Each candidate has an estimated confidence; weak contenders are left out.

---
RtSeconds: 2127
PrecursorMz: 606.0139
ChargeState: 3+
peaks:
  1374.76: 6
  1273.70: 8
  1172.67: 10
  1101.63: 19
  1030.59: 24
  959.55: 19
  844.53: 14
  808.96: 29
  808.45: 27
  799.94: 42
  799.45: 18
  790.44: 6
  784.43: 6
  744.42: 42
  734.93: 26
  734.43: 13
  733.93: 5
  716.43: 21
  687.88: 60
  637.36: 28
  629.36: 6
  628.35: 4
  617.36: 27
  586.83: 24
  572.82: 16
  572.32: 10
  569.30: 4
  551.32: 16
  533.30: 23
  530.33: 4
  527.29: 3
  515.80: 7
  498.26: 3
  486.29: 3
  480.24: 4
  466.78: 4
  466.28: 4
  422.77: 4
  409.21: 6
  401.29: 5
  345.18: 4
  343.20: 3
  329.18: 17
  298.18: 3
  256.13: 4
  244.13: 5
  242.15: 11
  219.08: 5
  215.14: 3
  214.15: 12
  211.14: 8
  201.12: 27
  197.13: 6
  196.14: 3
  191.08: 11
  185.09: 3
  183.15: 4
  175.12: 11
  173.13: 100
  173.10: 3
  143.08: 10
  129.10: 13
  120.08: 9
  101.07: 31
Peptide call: SLQLTTAAADKVSELIR 99%
Modifications: none
Elemental formula: C78H138N22O27
Theoretical neutral mass: 1815.0102 Da
Precursor error: +5.3 ppm
Intensity explained: 77%
Bonds covered: 14 of 16
Protein's organism: Akkermansia muciniphila
Observed mass: 1815.020 Da
Residues the ladder does not order: S1-L2
Annotated peaks:
* 101.07 = Q immonium
* 143.08 = int AA
* 173.13 = a2
* 175.12 = y1
* 197.13 = int LT-H2O
* 201.12 = b2
* 214.15 = int LQ-CO
* 215.14 = int LT
* 242.15 = int LQ
* 244.13 = int DK
* 329.18 = b3
* 343.20 = int QLT
* 345.18 = int TTAA
* 401.29 = y3
* 422.77 = y7^2+
* 515.80 = y9^2+
* 530.33 = y4
* 551.32 = y10^2+
* 586.83 = y11^2+
* 617.36 = y5
* 628.35 = y12-H2O^2+
* 637.36 = y12^2+
* 687.88 = y13^2+
* 716.43 = y6
* 744.42 = y14^2+
* 799.45 = y15-H2O^2+
* 799.94 = y15-NH3^2+
* 808.45 = y15^2+
* 808.96 = y15^2+ isotope
* 844.53 = y7
* 959.55 = y8
* 1030.59 = y9
* 1101.63 = y10
* 1172.67 = y11
* 1273.70 = y12
* 1374.76 = y13

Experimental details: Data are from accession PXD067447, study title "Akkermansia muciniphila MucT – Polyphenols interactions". The sample was obtained from Akkermansia muciniphila ATCC BAA-835. Sample conditions: strain: MucT (ATCC BAA-835); material: cells; medium: basal medium; treatment: vehicle control; time: 21 h. Proteolytic enzyme: trypsin. The spectra come from Orbitrap Exploris 480, and fragmentation was by HCD.